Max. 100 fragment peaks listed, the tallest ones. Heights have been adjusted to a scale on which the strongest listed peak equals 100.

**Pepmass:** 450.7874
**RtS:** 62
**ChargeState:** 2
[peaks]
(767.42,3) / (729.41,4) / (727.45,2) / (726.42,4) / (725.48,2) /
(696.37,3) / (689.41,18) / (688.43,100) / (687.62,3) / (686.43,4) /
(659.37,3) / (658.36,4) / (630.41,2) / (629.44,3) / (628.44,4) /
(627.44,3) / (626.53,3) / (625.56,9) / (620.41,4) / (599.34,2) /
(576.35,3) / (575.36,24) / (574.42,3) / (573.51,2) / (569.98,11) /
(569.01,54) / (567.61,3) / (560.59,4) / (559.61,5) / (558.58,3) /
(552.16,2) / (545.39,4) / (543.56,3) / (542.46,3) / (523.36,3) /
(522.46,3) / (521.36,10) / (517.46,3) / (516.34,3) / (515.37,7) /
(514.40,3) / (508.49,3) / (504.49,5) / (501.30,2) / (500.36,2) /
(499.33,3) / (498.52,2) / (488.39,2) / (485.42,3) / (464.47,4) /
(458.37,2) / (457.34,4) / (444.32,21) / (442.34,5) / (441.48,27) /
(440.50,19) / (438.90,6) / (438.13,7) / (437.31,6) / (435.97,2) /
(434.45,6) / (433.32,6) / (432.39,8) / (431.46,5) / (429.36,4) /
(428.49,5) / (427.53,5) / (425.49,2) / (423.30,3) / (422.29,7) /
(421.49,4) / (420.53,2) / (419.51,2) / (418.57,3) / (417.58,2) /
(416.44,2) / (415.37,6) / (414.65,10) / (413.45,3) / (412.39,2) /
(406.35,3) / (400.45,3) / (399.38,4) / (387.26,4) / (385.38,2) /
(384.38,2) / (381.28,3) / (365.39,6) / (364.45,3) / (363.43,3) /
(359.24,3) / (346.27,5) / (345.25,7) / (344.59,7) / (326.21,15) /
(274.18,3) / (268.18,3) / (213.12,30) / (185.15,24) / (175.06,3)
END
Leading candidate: VILMGLVR
Probability correct: 0.99
Also possible: -
Molecular formula: C41H77N11O9S; Calculated monoisotopic mass: 899.5626 Da; Mass error: -2.7 ppm; Order not shown by the fragments: V1-I2
Marked peaks: 175.06 y1, 185.15 a2, 213.12 b2, 274.18 y2, 326.21 b3, 387.26 y3, 444.32 y4, 457.34 b4, 514.40 b5, 575.36 y5, 576.35 y5 iso1, 627.44 b6, 688.43 y6, 689.41 y6 iso1, 726.42 b7, 727.45 b7 iso1

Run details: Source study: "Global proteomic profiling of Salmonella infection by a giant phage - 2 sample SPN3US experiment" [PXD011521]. The protein sample was treated with trypsin for digestion. Mass spectrometer: LTQ Orbitrap Velos. The fragment scans are low resolution (about ±0.5 m/z).